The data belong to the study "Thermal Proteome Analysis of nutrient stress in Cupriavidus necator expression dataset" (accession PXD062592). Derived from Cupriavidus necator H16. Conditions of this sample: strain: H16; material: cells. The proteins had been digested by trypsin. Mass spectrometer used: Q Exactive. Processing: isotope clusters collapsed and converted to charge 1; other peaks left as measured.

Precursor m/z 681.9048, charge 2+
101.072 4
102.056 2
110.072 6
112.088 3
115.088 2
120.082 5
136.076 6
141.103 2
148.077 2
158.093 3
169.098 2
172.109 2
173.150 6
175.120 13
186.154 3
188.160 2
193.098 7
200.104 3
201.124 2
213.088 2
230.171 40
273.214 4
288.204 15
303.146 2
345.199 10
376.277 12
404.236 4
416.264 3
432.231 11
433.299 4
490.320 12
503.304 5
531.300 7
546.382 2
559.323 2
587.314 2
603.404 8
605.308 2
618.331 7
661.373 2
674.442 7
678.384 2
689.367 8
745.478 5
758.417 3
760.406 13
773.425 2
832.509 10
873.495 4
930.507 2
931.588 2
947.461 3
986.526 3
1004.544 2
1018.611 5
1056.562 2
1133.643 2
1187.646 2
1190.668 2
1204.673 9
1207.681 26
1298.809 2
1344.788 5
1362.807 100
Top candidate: (+229.16)-DSVSAALGGK(+229.16)
Certainty: 99%
Explained intensity: 61%; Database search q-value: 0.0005; Precursor neutral mass: 1361.795 Da; Residues the ladder does not order: none
Identified fragments: 230.171: cleaved tag, 345.199: b1+, 376.277: y1+, 404.236: a2+, 432.231: b2+, 433.299: y2+, 490.320: y3+, 503.304: a3+, 531.300: b3+, 603.404: y4+, 618.331: b4+, 661.373: a5+, 674.442: y5+, 689.367: b5+, 745.478: y6+, 760.406: b6+, 832.509: y7+, 873.495: b7+, 930.507: b8+, 931.588: y8+, 1018.611: y9+, 1362.807: parent+